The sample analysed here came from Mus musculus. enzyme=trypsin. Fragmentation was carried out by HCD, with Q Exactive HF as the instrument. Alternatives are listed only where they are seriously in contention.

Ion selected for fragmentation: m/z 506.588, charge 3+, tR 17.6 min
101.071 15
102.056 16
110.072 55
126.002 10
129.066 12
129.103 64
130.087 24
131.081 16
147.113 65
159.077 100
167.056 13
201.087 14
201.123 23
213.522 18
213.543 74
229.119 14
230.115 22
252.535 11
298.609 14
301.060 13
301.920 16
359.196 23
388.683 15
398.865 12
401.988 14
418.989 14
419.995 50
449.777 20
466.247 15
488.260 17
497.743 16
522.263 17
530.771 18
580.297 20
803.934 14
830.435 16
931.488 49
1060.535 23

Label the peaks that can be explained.
159.077 [b2]; 147.113 [y1]; 129.103 [y1-18]; 931.488 [y9]; 130.087 [y1-17]; 359.196 [y3]; 1060.535 [y10]; 201.123 [internal EV-28]; 230.115 [b3]; 580.297 [y11^2]; 530.771 [y10^2]; 522.263 [y10-17^2]; 131.081 [a2]; 830.435 [y8]; 102.056 [E immonium]; 101.071 [Q immonium]; 466.247 [y9^2]; 229.119 [internal EV]; 201.087 [internal AE]; 129.066 [internal GA]

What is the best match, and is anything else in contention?
  TGAEVETGSQAKPDK | 99%